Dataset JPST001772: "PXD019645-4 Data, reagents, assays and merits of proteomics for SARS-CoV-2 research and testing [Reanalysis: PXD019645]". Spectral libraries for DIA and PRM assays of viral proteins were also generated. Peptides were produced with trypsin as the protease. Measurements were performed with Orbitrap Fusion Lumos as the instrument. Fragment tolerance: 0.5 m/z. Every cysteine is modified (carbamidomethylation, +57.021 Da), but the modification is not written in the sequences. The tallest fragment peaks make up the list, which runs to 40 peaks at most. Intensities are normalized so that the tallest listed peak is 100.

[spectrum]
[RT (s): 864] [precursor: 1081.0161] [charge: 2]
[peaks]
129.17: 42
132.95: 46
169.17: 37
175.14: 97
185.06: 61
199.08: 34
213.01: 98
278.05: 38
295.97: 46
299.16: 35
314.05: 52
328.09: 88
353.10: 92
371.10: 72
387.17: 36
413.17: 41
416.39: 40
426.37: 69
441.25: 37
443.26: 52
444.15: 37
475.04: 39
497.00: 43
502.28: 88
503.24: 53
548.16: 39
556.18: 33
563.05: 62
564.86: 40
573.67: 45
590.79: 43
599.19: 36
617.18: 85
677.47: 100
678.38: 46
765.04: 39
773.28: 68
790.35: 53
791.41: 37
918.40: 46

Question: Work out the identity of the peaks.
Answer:
175.14 → y1 +R
416.39 → y3 +LK
677.47 → y6 +SSS
790.35 → y7 +L
918.40 → y8 +Q
213.01 → b2 +DP
314.05 → b3 +T
371.10 → b4 +G
502.28 → b5 +M
617.18 → b6 +D
295.97 → b3-H2O
353.10 → b4-H2O
599.19 → b6-H2O
185.06 → a2
678.38 → y6 13C

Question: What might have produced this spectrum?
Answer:
* DPTGMDPDDIWQLSSSLKR (prob. 99%)

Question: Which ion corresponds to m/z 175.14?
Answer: m/z 175.14 is due to y1, that is, the last residue (R), charge 1+.